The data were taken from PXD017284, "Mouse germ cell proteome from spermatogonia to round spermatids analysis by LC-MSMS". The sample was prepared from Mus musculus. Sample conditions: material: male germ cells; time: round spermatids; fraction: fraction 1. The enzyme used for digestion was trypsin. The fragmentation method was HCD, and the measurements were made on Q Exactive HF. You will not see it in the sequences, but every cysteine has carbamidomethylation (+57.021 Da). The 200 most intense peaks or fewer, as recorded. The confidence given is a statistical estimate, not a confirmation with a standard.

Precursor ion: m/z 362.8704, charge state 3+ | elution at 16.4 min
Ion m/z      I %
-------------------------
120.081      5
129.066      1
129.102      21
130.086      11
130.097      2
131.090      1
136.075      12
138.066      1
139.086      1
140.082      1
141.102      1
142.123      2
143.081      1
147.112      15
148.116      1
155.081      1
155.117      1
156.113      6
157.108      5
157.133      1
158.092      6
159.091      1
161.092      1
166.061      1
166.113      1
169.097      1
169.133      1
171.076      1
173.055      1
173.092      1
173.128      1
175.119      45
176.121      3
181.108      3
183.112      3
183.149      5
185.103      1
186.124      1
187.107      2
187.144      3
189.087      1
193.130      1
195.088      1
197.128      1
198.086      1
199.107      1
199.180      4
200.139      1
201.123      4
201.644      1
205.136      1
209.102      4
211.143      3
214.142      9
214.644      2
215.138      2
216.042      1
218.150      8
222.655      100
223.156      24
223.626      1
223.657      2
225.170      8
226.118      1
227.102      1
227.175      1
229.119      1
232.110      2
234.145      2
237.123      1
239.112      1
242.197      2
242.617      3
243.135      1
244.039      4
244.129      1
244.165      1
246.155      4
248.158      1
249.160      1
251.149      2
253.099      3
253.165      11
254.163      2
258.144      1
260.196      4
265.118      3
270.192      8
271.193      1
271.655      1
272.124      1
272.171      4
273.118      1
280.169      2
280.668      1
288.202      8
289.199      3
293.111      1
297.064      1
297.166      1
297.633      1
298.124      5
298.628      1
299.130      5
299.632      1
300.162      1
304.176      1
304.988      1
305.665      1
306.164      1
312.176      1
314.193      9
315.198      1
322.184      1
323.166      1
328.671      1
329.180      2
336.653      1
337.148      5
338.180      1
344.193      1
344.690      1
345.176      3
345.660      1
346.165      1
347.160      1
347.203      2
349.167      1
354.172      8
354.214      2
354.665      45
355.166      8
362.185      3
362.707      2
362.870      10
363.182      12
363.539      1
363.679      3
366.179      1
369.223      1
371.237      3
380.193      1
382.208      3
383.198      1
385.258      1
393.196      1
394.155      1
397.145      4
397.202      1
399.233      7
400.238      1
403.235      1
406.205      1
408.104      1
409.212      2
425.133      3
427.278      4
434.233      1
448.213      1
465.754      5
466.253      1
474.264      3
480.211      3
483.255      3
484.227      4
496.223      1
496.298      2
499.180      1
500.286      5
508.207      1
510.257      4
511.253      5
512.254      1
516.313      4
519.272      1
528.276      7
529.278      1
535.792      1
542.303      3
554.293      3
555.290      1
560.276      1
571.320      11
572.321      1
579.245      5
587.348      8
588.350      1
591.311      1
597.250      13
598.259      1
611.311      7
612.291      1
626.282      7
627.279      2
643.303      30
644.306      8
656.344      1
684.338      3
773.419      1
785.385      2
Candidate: RLEEDLRR - confident
Matched intensity: 44%
Bonds covered: 7 of 7
Organism: Mus musculus
Precursor neutral mass: 1085.589 Da
Order taken from the database: none
Assigned peaks: [(175.119, "y1"), (166.113, "y2²⁺"), (222.655, "y3²⁺"), (280.169, "y4²⁺"), (344.690, "y5²⁺"), (409.212, "y6²⁺"), (465.754, "y7²⁺"), (270.192, "b2"), (399.233, "b3"), (528.276, "b4"), (643.303, "b5"), (157.108, "y1-H2O"), (158.092, "y1-NH3"), (314.193, "y2-NH3"), (427.278, "y3-NH3"), (214.142, "y3-NH3²⁺"), (542.303, "y4-NH3"), (271.655, "y4-NH3²⁺"), (253.165, "b2-NH3"), (382.208, "b3-NH3"), (511.253, "b4-NH3"), (626.282, "b5-NH3"), (242.197, "a2"), (371.237, "a3"), (362.870, "precursor³⁺"), (201.123, "internal DL-CO"), (215.138, "internal LE-CO"), (229.119, "internal DL"), (243.135, "internal LE"), (176.121, "y1 isotope"), (214.644, "y3-NH3²⁺ isotope"), (223.156, "y3²⁺ isotope"), (223.657, "y3²⁺ 2nd isotope"), (271.193, "b2 isotope"), (280.668, "y4²⁺ isotope"), (315.198, "y2-NH3 isotope"), (400.238, "b3 isotope"), (466.253, "y7²⁺ isotope"), (512.254, "b4-NH3 isotope"), (529.278, "b4 isotope"), (627.279, "b5-NH3 isotope"), (644.306, "b5 isotope")]